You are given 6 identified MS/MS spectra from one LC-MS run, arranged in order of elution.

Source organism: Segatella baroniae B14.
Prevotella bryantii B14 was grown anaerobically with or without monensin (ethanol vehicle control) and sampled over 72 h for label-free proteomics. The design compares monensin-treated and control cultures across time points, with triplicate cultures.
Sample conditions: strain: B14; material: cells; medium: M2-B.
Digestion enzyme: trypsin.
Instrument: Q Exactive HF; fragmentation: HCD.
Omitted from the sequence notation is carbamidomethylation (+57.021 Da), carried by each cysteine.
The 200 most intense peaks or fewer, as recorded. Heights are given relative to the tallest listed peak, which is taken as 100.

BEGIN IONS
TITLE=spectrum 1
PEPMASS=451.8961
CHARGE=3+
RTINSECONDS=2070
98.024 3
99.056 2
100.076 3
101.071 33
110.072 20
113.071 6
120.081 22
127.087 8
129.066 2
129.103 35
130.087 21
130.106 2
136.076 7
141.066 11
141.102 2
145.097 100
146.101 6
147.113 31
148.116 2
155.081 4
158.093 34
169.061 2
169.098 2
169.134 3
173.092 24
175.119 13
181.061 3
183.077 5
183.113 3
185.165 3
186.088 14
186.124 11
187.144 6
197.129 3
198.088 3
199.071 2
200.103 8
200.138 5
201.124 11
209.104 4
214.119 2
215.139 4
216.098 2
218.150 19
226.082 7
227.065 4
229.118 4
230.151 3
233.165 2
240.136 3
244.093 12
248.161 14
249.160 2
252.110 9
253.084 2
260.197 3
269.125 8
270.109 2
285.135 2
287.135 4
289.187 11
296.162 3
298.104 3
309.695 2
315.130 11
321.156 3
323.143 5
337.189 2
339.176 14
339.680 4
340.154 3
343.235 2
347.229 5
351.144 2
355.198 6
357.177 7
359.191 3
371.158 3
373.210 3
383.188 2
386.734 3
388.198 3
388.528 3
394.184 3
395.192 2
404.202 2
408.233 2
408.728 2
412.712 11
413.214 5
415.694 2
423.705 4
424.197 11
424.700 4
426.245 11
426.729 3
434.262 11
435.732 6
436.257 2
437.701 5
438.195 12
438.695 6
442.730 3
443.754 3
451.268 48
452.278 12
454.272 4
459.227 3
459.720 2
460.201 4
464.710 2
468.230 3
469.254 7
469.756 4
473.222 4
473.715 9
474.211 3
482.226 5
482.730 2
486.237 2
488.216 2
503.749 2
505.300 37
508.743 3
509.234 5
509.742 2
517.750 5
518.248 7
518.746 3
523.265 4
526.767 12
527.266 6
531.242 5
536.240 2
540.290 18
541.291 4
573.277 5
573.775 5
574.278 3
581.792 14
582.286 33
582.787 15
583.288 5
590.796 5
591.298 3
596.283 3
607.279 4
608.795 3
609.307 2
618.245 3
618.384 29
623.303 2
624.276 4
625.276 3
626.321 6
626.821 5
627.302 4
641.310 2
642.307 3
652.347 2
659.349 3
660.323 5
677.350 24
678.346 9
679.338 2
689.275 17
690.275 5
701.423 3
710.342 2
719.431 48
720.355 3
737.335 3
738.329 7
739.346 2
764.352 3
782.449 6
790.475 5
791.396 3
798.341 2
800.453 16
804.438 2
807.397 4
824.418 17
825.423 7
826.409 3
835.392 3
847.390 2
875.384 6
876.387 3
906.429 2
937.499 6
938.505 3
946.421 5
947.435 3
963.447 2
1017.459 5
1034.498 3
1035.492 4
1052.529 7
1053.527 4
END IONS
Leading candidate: TAQDLFHNHAAK picked at isotope +1
Confidence: 99%
Labelled peaks:
* 101.07 = imm Q
* 110.07 = imm H
* 120.08 = imm F
* 129.10 = y1-18
* 130.09 = y1-17
* 130.11 = y1-18 M+1
* 145.10 = y3^2
* 147.11 = y1
* 148.12 = y1 M+1
* 155.08 = b2-18
* 173.09 = b2
* 200.10 = int AQ
* 200.14 = y2-18
* 201.12 = y2-17
* 209.10 = int HA
* 216.10 = int QD-28
* 218.15 = y2
* 229.12 = int DL
* 244.09 = int QD
* 252.11 = int HN
* 285.14 = int FH
* 289.19 = y3
* 315.13 = int AQD
* 339.18 = y6^2
* 339.68 = y6^2 M+1
* 357.18 = int QDL
* 394.18 = int NHAA
* 404.20 = y7-17^2
* 408.23 = y4-18
* 412.71 = y7^2
* 413.21 = y7^2 M+1
* 426.25 = y4
* 469.25 = y8^2
* 469.76 = y8^2 M+1
* 523.27 = y5-17
* 526.77 = y9^2
* 527.27 = y9^2 M+1
* 536.24 = int FHNH
* 540.29 = y5
* 541.29 = y5 M+1
* 581.79 = y10-18^2
* 582.29 = y10-17^2
* 582.79 = y10-17^2 M+1
* 583.29 = y10-17^2 M+2
* 590.80 = y10^2
* 591.30 = y10^2 M+1
* 626.32 = y11^2
* 626.82 = y11^2 M+1
* 660.32 = y6-17
* 677.35 = y6
* 807.40 = y7-17
* 824.42 = y7
* 825.42 = y7 M+1
* 937.50 = y8
* 938.51 = y8 M+1
* 1052.53 = y9
* 1053.53 = y9 M+1

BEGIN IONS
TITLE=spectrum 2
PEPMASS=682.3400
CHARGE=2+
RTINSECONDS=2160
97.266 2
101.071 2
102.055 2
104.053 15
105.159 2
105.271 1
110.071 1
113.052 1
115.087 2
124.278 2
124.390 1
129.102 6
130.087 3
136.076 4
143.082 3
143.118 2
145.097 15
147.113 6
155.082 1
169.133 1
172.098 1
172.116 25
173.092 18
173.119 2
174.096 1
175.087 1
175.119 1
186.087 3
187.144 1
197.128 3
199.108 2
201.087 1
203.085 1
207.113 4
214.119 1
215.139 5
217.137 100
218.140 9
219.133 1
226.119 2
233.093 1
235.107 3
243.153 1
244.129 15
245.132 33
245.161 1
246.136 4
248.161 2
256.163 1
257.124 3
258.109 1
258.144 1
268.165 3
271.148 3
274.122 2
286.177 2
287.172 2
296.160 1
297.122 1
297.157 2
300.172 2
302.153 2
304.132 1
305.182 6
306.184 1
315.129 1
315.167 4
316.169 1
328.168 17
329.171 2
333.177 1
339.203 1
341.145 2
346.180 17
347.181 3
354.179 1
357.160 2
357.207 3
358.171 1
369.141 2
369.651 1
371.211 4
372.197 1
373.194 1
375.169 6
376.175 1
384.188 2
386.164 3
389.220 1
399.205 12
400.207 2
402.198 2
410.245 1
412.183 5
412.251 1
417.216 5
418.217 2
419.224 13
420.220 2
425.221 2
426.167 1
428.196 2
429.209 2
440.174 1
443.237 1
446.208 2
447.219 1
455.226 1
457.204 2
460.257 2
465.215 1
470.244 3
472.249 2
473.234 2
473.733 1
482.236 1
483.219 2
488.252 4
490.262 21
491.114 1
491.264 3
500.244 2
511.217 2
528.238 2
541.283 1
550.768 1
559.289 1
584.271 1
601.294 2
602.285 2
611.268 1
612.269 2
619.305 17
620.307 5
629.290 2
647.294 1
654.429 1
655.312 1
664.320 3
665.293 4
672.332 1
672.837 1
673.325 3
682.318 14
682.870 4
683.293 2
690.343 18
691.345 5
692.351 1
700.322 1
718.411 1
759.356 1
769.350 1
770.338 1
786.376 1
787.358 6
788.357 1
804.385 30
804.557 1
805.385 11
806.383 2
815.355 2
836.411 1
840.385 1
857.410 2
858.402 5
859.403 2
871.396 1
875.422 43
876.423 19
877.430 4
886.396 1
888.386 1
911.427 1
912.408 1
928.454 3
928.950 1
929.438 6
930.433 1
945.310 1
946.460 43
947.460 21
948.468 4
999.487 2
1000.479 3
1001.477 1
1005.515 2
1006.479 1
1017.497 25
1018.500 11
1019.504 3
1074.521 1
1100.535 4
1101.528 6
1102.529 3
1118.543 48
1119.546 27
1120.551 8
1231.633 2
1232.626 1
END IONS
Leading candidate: MITAAANAEANGTK picked at isotope +1
Confidence: 99%
Labelled peaks:
* 102.06 = imm E
* 104.05 = imm M
* 115.09 = int AA-28
* 129.10 = y1-18
* 130.09 = y1-17
* 143.08 = int AA
* 145.10 = int TA-28
* 147.11 = y1
* 155.08 = int TA-18
* 173.09 = int TA
* 174.10 = int TA M+1
* 186.09 = int AN
* 187.14 = int IT-28
* 197.13 = int IT-18
* 201.09 = int AE
* 214.12 = int AAA
* 215.14 = int IT
* 217.14 = a2
* 218.14 = a2 M+1
* 226.12 = int TAA-18
* 244.13 = int TAA
* 245.13 = b2
* 246.14 = b2 M+1
* 248.16 = y2
* 257.12 = int AAN
* 268.17 = int ITA-18
* 286.18 = int ITA
* 287.17 = y3-18
* 297.12 = int NAE-18
* 305.18 = y3
* 306.18 = y3 M+1
* 315.13 = int NAE
* 315.17 = int TAAA
* 316.17 = int TAAA M+1
* 328.17 = b3-18
* 329.17 = b3-18 M+1
* 346.18 = b3
* 347.18 = b3 M+1
* 386.16 = int ANAE
* 389.22 = a4
* 399.21 = b4-18
* 400.21 = b4-18 M+1
* 402.20 = y4-17
* 417.22 = b4
* 418.22 = b4 M+1
* 419.22 = y4
* 429.21 = y9-18^2
* 460.26 = a5
* 465.22 = y10-17^2
* 470.24 = b5-18
* 472.25 = y5-18
* 473.23 = y5-17
* 488.25 = b5
* 490.26 = y5
* 491.26 = y5 M+1
* 500.24 = y11-18^2
* 541.28 = b6-18
* 550.77 = y12-18^2
* 559.29 = b6
* 601.29 = y6-18
* 619.31 = y6
* 620.31 = y6 M+1
* 672.33 = y7-18
* 690.34 = y7
* 691.35 = y7 M+1
* 692.35 = y7 M+2
* 786.38 = y8-18
* 787.36 = y8-17
* 788.36 = y8-17 M+1
* 804.39 = y8
* 805.39 = y8 M+1
* 806.38 = y8 M+2
* 857.41 = y9-18
* 858.40 = y9-17
* 859.40 = y9-17 M+1
* 875.42 = y9
* 876.42 = y9 M+1
* 877.43 = y9 M+2
* 928.45 = y10-18
* 929.44 = y10-17
* 930.43 = y10-17 M+1
* 946.46 = y10
* 947.46 = y10 M+1
* 948.47 = y10 M+2
* 999.49 = y11-18
* 1017.50 = y11
* 1018.50 = y11 M+1
* 1019.50 = y11 M+2
* 1100.54 = y12-18
* 1118.54 = y12
* 1119.55 = y12 M+1
* 1120.55 = y12 M+2
* 1231.63 = y13
* 1232.63 = y13 M+1

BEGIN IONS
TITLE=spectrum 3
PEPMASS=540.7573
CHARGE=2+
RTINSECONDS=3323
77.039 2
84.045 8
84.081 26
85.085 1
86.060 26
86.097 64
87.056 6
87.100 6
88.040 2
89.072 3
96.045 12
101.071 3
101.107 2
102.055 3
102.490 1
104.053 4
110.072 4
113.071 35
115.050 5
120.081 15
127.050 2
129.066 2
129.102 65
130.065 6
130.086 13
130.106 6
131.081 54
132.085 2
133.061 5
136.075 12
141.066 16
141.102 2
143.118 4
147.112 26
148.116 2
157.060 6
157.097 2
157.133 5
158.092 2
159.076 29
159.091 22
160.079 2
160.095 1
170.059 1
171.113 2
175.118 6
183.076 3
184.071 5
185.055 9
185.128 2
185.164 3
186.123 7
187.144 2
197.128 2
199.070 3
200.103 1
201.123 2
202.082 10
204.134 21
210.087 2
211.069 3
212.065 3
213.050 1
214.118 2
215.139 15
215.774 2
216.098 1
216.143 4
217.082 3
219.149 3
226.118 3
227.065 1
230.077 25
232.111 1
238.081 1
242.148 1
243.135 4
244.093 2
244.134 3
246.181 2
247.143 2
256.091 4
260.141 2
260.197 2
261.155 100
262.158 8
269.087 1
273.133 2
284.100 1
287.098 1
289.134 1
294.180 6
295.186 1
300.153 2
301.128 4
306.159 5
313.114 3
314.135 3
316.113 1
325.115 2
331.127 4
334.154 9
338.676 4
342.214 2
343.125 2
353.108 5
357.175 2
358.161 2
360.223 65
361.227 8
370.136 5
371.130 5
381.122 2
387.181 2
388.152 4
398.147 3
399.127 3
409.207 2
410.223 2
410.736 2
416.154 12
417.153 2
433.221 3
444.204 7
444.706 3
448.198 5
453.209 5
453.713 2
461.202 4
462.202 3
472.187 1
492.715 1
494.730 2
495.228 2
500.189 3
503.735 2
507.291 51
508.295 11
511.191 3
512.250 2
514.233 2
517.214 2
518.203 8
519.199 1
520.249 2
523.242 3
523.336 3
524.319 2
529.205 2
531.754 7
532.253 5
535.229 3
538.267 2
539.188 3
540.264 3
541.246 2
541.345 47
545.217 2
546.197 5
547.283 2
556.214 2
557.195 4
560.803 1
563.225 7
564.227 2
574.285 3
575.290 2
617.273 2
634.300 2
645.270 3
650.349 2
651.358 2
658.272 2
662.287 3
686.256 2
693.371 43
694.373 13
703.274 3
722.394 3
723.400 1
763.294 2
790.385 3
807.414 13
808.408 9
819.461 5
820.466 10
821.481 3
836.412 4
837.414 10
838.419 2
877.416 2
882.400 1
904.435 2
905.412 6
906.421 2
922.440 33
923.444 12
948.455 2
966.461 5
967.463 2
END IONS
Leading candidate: GTN[Deamidated]NWFVGGK
Confidence: 95%
Labelled peaks:
* 84.08 = imm K-17
* 85.09 = imm K-17 M+1
* 87.06 = imm N
* 101.11 = imm K
* 115.05 = int GG
* 120.08 = imm F
* 129.10 = y1-18
* 130.09 = y1-17
* 130.11 = y1-18 M+1
* 131.08 = a2
* 132.09 = a2 M+1
* 141.07 = b2-18
* 147.11 = y1
* 148.12 = y1 M+1
* 157.10 = int VG
* 159.08 = b2
* 159.09 = imm W
* 160.08 = b2 M+1
* 160.10 = imm W M+1
* 186.12 = y2-18
* 199.07 = int TN[Deamidated]-18
* 202.08 = int N[Deamidated]N-28
* 204.13 = y2
* 214.12 = int VGG
* 217.08 = int TN[Deamidated]
* 219.15 = int FV-28
* 230.08 = int N[Deamidated]N
* 247.14 = int FV
* 256.09 = b3-18
* 261.16 = y3
* 262.16 = y3 M+1
* 273.13 = int NW-28
* 301.13 = int NW
* 306.16 = int WF-28
* 313.11 = int TN[Deamidated]N-18
* 331.13 = int TN[Deamidated]N
* 334.15 = int WF
* 338.68 = y6-17^2
* 342.21 = y4-18
* 360.22 = y4
* 361.23 = y4 M+1
* 370.14 = b4-18
* 416.15 = int N[Deamidated]NW
* 433.22 = int WFV
* 448.20 = int NWF
* 453.21 = y8-17^2
* 453.71 = y8-17^2 M+1
* 503.74 = y9-17^2
* 507.29 = y5
* 508.30 = y5 M+1
* 512.25 = y9^2
* 531.75 = prec-18^2
* 532.25 = prec-18^2 M+1
* 556.21 = b5-18
* 557.20 = b5-17
* 563.23 = int N[Deamidated]NWF
* 564.23 = int N[Deamidated]NWF M+1
* 693.37 = y6
* 694.37 = y6 M+1
* 790.39 = y7-17
* 807.41 = y7
* 905.41 = y8-17
* 906.42 = y8-17 M+1
* 922.44 = y8
* 923.44 = y8 M+1

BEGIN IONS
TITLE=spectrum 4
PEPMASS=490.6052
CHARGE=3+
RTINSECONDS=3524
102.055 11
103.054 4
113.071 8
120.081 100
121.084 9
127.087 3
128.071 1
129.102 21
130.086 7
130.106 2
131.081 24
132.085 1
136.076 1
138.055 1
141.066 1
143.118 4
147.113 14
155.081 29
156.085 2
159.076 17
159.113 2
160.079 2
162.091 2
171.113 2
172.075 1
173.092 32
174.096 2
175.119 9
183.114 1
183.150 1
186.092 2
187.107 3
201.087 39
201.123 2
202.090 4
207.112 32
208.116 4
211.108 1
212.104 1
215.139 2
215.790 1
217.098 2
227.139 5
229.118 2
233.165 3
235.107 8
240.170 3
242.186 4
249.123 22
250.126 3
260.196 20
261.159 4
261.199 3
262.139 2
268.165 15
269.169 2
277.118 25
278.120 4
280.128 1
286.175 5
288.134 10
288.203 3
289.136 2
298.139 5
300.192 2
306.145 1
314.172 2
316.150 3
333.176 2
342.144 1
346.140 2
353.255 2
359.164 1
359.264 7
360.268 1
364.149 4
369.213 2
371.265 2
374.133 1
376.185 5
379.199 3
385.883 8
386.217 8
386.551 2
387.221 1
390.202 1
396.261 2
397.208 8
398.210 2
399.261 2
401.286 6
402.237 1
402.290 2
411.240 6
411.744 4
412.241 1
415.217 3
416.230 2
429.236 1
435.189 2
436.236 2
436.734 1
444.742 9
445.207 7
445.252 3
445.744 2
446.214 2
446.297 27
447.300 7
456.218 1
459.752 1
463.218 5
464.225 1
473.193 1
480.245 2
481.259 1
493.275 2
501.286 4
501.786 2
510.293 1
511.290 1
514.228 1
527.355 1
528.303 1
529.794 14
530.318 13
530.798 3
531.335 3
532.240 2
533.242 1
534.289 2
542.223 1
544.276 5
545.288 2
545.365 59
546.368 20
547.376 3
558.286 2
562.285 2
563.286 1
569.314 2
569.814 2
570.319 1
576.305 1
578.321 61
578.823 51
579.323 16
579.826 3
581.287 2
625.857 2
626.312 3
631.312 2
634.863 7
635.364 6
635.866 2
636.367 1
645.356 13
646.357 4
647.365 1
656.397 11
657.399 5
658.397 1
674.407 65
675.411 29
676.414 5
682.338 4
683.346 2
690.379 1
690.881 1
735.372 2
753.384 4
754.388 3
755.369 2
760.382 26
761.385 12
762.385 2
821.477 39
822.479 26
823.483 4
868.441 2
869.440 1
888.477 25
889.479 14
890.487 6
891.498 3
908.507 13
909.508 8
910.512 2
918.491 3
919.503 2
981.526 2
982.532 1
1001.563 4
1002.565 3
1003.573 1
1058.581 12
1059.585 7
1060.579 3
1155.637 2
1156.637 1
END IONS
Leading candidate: AELPGIKDDELIR picked at isotope +1
Confidence: 99%
Labelled peaks:
* 102.06 = imm E
* 173.09 = a2
* 174.10 = a2 M+1
* 175.12 = y1
* 201.09 = b2
* 202.09 = b2 M+1
* 268.17 = int LPG
* 269.17 = int LPG M+1
* 286.18 = a3
* 288.20 = y2
* 314.17 = b3
* 385.88 = y10^3
* 386.22 = y10^3 M+1
* 386.55 = y10^3 M+2
* 396.26 = int PGIK
* 397.21 = int ELPG
* 398.21 = int ELPG M+1
* 401.29 = y3
* 402.29 = y3 M+1
* 444.74 = y7^2
* 501.29 = y8^2
* 501.79 = y8^2 M+1
* 511.29 = int PGIKD
* 529.79 = y9^2
* 569.31 = y10-18^2
* 569.81 = y10-18^2 M+1
* 570.32 = y10-18^2 M+2
* 578.32 = y10^2
* 578.82 = y10^2 M+1
* 579.32 = y10^2 M+2
* 579.83 = y10^2 M+3
* 625.86 = y11-18^2
* 626.31 = int PGIKDD
* 634.86 = y11^2
* 635.36 = y11^2 M+1
* 635.87 = y11^2 M+2
* 636.37 = y11^2 M+3
* 645.36 = y5
* 646.36 = y5 M+1
* 647.37 = y5 M+2
* 690.38 = y12-18^2
* 690.88 = y12-18^2 M+1
* 760.38 = y6
* 761.39 = y6 M+1
* 762.39 = y6 M+2
* 888.48 = y7
* 889.48 = y7 M+1
* 890.49 = y7 M+2
* 891.50 = y7 M+3
* 1001.56 = y8
* 1002.57 = y8 M+1
* 1003.57 = y8 M+2
* 1058.58 = y9
* 1059.59 = y9 M+1
* 1060.58 = y9 M+2
* 1155.64 = y10
* 1156.64 = y10 M+1

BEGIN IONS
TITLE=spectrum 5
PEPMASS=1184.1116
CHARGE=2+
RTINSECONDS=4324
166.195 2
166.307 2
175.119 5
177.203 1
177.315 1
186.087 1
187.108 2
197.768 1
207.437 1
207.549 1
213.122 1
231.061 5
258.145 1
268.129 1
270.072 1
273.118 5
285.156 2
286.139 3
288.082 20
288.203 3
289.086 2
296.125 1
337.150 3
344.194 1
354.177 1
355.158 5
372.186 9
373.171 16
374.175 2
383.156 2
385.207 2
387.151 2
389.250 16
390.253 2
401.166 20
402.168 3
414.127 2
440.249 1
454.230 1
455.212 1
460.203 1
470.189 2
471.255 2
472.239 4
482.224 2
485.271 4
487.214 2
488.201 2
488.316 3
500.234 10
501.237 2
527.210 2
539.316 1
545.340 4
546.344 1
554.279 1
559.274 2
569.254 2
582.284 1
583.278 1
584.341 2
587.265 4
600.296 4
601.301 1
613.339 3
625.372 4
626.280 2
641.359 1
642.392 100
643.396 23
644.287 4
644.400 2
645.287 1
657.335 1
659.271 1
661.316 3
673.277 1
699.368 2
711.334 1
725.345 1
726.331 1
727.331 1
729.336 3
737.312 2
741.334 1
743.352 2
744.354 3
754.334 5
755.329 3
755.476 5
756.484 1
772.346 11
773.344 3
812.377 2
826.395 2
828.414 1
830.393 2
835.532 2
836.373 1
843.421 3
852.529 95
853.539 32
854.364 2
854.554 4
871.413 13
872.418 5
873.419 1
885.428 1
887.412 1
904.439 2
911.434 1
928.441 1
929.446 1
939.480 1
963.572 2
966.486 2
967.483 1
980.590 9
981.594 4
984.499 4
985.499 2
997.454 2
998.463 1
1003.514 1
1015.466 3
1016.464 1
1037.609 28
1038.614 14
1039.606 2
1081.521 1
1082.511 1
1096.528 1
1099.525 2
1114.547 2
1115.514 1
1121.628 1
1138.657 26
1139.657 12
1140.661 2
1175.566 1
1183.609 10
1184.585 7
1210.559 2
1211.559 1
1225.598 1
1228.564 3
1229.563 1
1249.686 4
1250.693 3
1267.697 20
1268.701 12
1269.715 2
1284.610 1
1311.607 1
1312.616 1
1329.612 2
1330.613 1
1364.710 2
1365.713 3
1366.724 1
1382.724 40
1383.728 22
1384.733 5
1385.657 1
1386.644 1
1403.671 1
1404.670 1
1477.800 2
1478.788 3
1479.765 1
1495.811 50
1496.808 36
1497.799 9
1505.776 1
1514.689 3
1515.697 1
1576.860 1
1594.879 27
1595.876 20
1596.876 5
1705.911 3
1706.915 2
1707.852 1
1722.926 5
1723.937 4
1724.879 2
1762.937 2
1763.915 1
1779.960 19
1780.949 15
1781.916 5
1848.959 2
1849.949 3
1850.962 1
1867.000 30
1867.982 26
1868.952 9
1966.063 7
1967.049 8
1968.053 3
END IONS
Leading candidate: DDGIVSGQVLDETGQPLPGVTIR picked at isotope +1
Confidence: 99%
Labelled peaks:
* 175.12 = y1
* 186.09 = int GQ
* 187.11 = int VS
* 231.06 = b2
* 258.15 = int GVT
* 270.07 = b3-18
* 273.12 = int SGQ
* 285.16 = int GQV
* 286.14 = int DGI
* 288.08 = b3
* 288.20 = y2
* 289.09 = b3 M+1
* 372.19 = int VSGQ
* 373.17 = a4
* 374.18 = a4 M+1
* 383.16 = b4-18
* 385.21 = int DGIV
* 389.25 = y3
* 390.25 = y3 M+1
* 401.17 = b4
* 402.17 = b4 M+1
* 472.24 = a5
* 482.22 = b5-18
* 488.32 = y4
* 500.23 = b5
* 501.24 = b5 M+1
* 545.34 = y5
* 546.34 = y5 M+1
* 559.27 = a6
* 569.25 = b6-18
* 587.27 = b6
* 625.37 = y6-17
* 626.28 = b7-18
* 642.39 = y6
* 643.40 = y6 M+1
* 644.29 = b7
* 644.40 = y6 M+2
* 645.29 = b7 M+1
* 744.35 = a8
* 754.33 = b8-18
* 755.48 = y7
* 756.48 = y7 M+1
* 772.35 = b8
* 773.34 = b8 M+1
* 843.42 = a9
* 852.53 = y8
* 853.54 = y8 M+1
* 871.41 = b9
* 872.42 = b9 M+1
* 873.42 = b9 M+2
* 966.49 = b10-18
* 967.48 = b10-18 M+1
* 980.59 = y9
* 981.59 = y9 M+1
* 984.50 = b10
* 985.50 = b10 M+1
* 1037.61 = y10
* 1038.61 = y10 M+1
* 1081.52 = b11-18
* 1099.53 = b11
* 1121.63 = y11-17
* 1138.66 = y11
* 1139.66 = y11 M+1
* 1140.66 = y11 M+2
* 1183.61 = prec^2
* 1210.56 = b12-18
* 1211.56 = b12-18 M+1
* 1228.56 = b12
* 1229.56 = b12 M+1
* 1249.69 = y12-18
* 1250.69 = y12-18 M+1
* 1267.70 = y12
* 1268.70 = y12 M+1
* 1269.72 = y12 M+2
* 1311.61 = b13-18
* 1312.62 = b13-18 M+1
* 1329.61 = b13
* 1330.61 = b13 M+1
* 1364.71 = y13-18
* 1365.71 = y13-18 M+1
* 1366.72 = y13-18 M+2
* 1382.72 = y13
* 1383.73 = y13 M+1
* 1384.73 = y13 M+2
* 1386.64 = b14
* 1477.80 = y14-18
* 1478.79 = y14-17
* 1495.81 = y14
* 1496.81 = y14 M+1
* 1497.80 = y14 M+2
* 1514.69 = b15
* 1515.70 = b15 M+1
* 1576.86 = y15-18
* 1594.88 = y15
* 1595.88 = y15 M+1
* 1596.88 = y15 M+2
* 1705.91 = y16-17
* 1706.92 = y16-17 M+1
* 1722.93 = y16
* 1723.94 = y16 M+1
* 1762.94 = y17-17
* 1779.96 = y17
* 1780.95 = y17 M+1
* 1849.95 = y18-17
* 1850.96 = y18-17 M+1
* 1867.00 = y18
* 1966.06 = y19

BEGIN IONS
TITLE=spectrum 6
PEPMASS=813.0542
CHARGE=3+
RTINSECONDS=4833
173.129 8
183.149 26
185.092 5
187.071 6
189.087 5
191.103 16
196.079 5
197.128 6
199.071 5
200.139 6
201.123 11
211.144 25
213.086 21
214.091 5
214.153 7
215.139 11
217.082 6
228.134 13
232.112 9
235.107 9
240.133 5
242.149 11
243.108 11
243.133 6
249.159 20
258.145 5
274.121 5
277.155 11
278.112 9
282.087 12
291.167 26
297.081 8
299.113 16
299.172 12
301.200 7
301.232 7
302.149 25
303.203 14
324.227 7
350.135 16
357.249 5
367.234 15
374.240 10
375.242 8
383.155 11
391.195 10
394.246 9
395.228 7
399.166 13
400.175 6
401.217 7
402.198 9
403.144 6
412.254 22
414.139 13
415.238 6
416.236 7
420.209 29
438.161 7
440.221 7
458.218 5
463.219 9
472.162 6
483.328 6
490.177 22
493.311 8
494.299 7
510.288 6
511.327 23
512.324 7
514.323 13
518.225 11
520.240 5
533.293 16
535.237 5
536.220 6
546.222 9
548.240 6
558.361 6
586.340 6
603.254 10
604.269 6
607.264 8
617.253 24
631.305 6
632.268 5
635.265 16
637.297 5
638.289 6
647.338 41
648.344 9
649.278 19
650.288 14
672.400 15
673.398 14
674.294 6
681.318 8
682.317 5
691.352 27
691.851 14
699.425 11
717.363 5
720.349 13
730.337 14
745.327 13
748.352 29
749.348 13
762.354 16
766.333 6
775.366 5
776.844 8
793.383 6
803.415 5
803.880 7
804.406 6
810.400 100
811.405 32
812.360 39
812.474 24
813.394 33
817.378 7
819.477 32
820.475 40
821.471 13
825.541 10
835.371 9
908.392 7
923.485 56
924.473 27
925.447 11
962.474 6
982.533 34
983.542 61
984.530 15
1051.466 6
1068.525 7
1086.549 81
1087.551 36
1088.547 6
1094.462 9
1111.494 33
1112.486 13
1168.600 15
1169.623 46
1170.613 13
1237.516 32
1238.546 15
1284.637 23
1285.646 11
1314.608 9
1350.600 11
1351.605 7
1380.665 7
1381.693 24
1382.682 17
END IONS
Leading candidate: EGVDYAISTDADIYLYNIESGK picked at isotope +1
Confidence: 99%
Labelled peaks:
* 187.07 = b2
* 258.15 = a3
* 291.17 = y3
* 350.14 = int DYA
* 383.16 = b4-18
* 391.20 = int LYN
* 402.20 = y4-18
* 403.14 = int TDAD
* 420.21 = y4
* 440.22 = int YLY
* 463.22 = int DYAI
* 520.24 = int YNIE
* 533.29 = y5
* 546.22 = b5-18
* 617.25 = b6-18
* 635.27 = b6
* 647.34 = y6
* 648.34 = y6 M+1
* 730.34 = b7-18
* 748.35 = b7
* 810.40 = y7
* 811.41 = y7 M+1
* 817.38 = b8-18
* 923.49 = y8
* 1051.47 = b10
* 1068.53 = y9-18
* 1086.55 = y9
* 1087.55 = y9 M+1
* 1088.55 = y9 M+2
* 1237.52 = b12
* 1350.60 = b13
* 1351.61 = b13 M+1